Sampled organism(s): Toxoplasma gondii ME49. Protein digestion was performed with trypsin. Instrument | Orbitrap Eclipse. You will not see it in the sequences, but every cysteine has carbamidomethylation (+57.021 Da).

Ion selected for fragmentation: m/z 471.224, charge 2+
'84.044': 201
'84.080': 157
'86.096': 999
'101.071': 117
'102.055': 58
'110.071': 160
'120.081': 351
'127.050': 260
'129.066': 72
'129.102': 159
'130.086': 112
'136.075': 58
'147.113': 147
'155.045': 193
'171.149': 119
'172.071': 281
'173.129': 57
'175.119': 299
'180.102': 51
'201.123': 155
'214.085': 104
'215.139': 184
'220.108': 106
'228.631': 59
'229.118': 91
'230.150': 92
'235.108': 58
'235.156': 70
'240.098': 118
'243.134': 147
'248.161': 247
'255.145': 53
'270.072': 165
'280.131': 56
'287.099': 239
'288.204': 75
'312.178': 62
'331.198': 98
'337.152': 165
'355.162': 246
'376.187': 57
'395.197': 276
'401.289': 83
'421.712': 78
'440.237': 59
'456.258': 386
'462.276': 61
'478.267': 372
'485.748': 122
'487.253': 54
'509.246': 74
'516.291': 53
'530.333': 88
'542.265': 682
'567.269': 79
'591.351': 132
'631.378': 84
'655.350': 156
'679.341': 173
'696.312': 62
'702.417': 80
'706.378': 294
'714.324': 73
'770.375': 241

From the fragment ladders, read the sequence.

The precursor at m/z 471.224, charge 2+, has a neutral mass of 940.433 Da.

y ladder, read from the C-terminal end, beginning with water plus a proton (19.018):
y1 147.113: +128.095 = K
y2 248.161: +101.048 = T
y3 395.197: +147.036 = M(+15.99)
y4 542.265: +147.068 = F
y5 655.350: +113.085 = L/I
y6 770.375: +115.025 = D
Taking the last y ion from MH+ leaves 171.07 = a gap, perhaps G + N

b series, read from the N-terminus, beginning at a proton (1.007):
b2 172.071: +171.064 = a gap, perhaps G + N
b3 287.099: +115.028 = D

Together the steps give [171.064]DLFM(ox)TK, with each open stretch written as its mass. Mass does not tell L from I, so L stands for either.

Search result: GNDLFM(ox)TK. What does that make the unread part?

171.064 = GN (calculated 171.064)
The peptide's calculated mass is 940.432 Da.

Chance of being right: 0.99
Marked peaks: 86.096 (immonium L/I) | 542.265 (y4+) | 478.267 (y4-CH4SO+) | 120.081 (immonium F) | 706.378 (y6-CH4SO+) | 172.071 (b2+) | 395.197 (y3+) | 248.161 (y2+) | 770.375 (y6+) | 287.099 (b3+) | 155.045 (b2-NH3+) | 270.072 (b3-NH3+) | 129.102 (y1-H2O+) | 84.080 (immonium K-NH3) | 655.350 (y5+) | 201.123 (internal-DL-CO) | 147.113 (y1+) | 591.351 (y5-CH4SO+) | 130.086 (y1-NH3+) | 331.198 (y3-CH4SO+) | 230.150 (y2-H2O+) | 229.118 (internal-DL) | 509.246 (internal-LFM(ox)T) | 376.187 (internal-DLF)